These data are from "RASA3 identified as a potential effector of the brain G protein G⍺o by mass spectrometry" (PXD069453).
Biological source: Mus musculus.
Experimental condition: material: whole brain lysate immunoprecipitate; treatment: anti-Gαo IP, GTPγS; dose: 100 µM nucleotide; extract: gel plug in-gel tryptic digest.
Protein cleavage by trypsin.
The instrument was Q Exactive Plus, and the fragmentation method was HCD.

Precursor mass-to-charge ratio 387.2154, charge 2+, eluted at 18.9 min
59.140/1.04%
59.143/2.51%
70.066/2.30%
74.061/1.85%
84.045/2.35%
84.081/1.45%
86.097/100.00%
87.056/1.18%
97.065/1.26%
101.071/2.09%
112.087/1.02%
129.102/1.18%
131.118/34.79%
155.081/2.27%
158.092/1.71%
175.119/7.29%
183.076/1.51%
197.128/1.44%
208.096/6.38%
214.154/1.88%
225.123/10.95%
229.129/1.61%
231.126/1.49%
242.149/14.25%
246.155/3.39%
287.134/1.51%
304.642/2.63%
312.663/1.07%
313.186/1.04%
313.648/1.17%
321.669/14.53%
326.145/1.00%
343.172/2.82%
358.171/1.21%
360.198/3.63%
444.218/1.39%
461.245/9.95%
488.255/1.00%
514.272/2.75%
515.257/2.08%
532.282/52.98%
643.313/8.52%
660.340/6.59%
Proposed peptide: LQATNAR
Confidence: 99%
Elemental formula: C31H56N12O11
Monoisotopic mass: 772.4192 Da
Mass error: -3.7 ppm
Share of listed intensity explained: 80%
Protein match: Unconventional myosin-Va (Myo5a, Q99104)
Location: 394-400
Observed mass: 772.416 Da
Order not shown by the fragments: none
Fragment matches:
59.140/1.04% ?
59.143/2.51% ?
70.066/2.30% ?
74.061/1.85% immonium T
84.045/2.35% immonium Q-NH3
84.081/1.45% ?
86.097/100.00% immonium L/I
87.056/1.18% immonium N
97.065/1.26% ?
101.071/2.09% immonium Q
112.087/1.02% immonium R-NH3
129.102/1.18% ?
131.118/34.79% ?
155.081/2.27% ?
158.092/1.71% y1-NH3+
175.119/7.29% y1+
183.076/1.51% ?
197.128/1.44% ?
208.096/6.38% ?
214.154/1.88% a2+
225.123/10.95% b2-NH3+
229.129/1.61% y2-NH3+
231.126/1.49% y4++
242.149/14.25% b2+
246.155/3.39% y2+
287.134/1.51% int(ATN)
304.642/2.63% ?
312.663/1.07% ?
313.186/1.04% b3+
313.648/1.17% ?
321.669/14.53% y6-H2O++
326.145/1.00% ?
343.172/2.82% y3-NH3+
358.171/1.21% int(ATNA)
360.198/3.63% y3+
444.218/1.39% y4-NH3+
461.245/9.95% y4+
488.255/1.00% ?
514.272/2.75% y5-H2O+
515.257/2.08% y5-NH3+
532.282/52.98% y5+
643.313/8.52% y6-NH3+
660.340/6.59% y6+